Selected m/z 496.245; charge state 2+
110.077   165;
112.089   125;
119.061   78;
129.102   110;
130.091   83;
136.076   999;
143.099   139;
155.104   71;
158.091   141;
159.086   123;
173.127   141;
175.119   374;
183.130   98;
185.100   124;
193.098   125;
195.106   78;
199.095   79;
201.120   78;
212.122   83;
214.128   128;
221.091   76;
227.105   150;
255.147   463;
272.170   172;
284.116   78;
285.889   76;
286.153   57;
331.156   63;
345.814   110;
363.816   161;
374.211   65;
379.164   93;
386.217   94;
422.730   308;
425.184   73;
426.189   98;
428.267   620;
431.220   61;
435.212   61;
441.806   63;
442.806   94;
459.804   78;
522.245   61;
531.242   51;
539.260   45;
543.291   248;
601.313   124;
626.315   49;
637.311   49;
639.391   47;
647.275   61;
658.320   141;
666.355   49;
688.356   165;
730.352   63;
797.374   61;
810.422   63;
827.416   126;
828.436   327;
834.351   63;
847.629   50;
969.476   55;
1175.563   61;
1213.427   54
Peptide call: YGLDDGVPR
Reliability: 99%
Theoretical neutral mass: 990.4771 Da | Backbone bonds with an ion: 7 of 8 | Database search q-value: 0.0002 | Neutral mass: 990.475 Da
Explained peaks:
110.077   165 "unassigned";
112.089   125 "unassigned";
119.061   78 "unassigned";
129.102   110 "unassigned";
130.091   83 "unassigned";
136.076   999 "immonium Y";
143.099   139 "unassigned";
155.104   71 "unassigned";
158.091   141 "y(1)-NH3";
159.086   123 "unassigned";
173.127   141 "unassigned";
175.119   374 "y(1)";
183.130   98 "unassigned";
185.100   124 "unassigned";
193.098   125 "a(2)";
195.106   78 "unassigned";
199.095   79 "unassigned";
201.120   78 "unassigned";
212.122   83 "unassigned";
214.128   128 "unassigned";
221.091   76 "b(2)";
227.105   150 "unassigned";
255.147   463 "y(2)-NH3";
272.170   172 "y(2)";
284.116   78 "unassigned";
285.889   76 "unassigned";
286.153   57 "unassigned";
331.156   63 "unassigned";
345.814   110 "unassigned";
363.816   161 "unassigned";
374.211   65 "unassigned";
379.164   93 "unassigned";
386.217   94 "unassigned";
422.730   308 "unassigned";
425.184   73 "unassigned";
426.189   98 "unassigned";
428.267   620 "y(4)";
431.220   61 "unassigned";
435.212   61 "unassigned";
441.806   63 "unassigned";
442.806   94 "unassigned";
459.804   78 "unassigned";
522.245   61 "unassigned";
531.242   51 "unassigned";
539.260   45 "unassigned";
543.291   248 "y(5)";
601.313   124 "unassigned";
626.315   49 "unassigned";
637.311   49 "unassigned";
639.391   47 "unassigned";
647.275   61 "unassigned";
658.320   141 "y(6)";
666.355   49 "unassigned";
688.356   165 "unassigned";
730.352   63 "unassigned";
797.374   61 "unassigned";
810.422   63 "y(8)-H2O";
827.416   126 "unassigned";
828.436   327 "y(8)";
834.351   63 "unassigned";
847.629   50 "unassigned";
969.476   55 "unassigned";
1175.563   61 "unassigned";
1213.427   54 "unassigned"

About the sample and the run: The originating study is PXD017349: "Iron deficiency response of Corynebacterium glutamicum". The biological source of the sample is Corynebacterium glutamicum ATCC 13032. Conditions of this sample: strain: ATCC 13032; genotype: wild type; material: cells; medium: glucose minimal medium; time: late exponential phase; treatment: regular iron; dose: 36 µM iron. The sample was digested using trypsin. Analysis was carried out on TripleTOF 6600.